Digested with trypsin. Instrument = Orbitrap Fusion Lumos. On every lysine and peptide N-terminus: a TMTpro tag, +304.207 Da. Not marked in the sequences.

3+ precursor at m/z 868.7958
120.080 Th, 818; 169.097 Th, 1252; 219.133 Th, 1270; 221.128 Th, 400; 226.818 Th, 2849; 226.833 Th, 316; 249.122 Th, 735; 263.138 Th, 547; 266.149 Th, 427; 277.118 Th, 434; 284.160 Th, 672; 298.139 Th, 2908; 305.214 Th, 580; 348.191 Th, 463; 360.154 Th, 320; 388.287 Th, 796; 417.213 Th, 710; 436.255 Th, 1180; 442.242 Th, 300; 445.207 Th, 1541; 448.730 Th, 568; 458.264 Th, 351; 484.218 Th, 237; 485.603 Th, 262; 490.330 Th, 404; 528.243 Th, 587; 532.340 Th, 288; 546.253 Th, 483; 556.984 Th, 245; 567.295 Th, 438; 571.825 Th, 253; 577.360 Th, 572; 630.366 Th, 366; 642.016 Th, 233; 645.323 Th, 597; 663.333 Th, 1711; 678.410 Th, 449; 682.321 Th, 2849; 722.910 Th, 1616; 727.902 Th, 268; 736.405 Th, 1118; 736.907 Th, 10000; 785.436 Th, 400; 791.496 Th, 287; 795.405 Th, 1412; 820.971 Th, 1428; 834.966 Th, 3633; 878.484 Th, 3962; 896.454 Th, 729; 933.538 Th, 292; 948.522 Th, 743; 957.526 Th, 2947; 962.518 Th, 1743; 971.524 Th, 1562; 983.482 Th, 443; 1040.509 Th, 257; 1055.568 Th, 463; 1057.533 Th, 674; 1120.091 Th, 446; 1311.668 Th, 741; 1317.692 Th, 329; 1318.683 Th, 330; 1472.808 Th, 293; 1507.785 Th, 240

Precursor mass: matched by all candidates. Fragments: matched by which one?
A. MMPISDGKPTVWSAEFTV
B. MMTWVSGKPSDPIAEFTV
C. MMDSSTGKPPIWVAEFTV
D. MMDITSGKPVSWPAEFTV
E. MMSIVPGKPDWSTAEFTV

It is D, MMDITSGKPVSWPAEFTV. Matches (b and y ions) = 5 for A, 6 for B, 6 for C, 17 for D and 5 for E.

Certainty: confident
Fragment ions: 120.080 -> imm F | 169.097 -> internal PA | 219.133 -> y2 | 221.128 -> internal FT-28 | 249.122 -> internal FT | 266.149 -> internal PVS-18 | 277.118 -> internal EF | 284.160 -> internal PVS | 298.139 -> internal PAE | 305.214 -> tag ion | 348.191 -> y3-18 | 436.255 -> b1 | 445.207 -> internal PAEF | 484.218 -> internal WPAE | 490.330 -> internal GK | 546.253 -> internal PAEFT | 567.295 -> b2 | 577.360 -> internal SGK | 645.323 -> y6-18 | 663.333 -> y6 | 678.410 -> internal TSGK | 682.321 -> b3 | 727.902 -> b8-18(2+) | 736.907 -> b8(2+) | 785.436 -> b9(2+) | 795.405 -> b4 | 834.966 -> b10(2+) | 878.484 -> b11(2+) | 896.454 -> b5 | 962.518 -> b12-18(2+) | 971.524 -> b12(2+) | 983.482 -> b6 | 1040.509 -> b7 | 1055.568 -> b14(2+) | 1120.091 -> b15(2+) | 1472.808 -> b8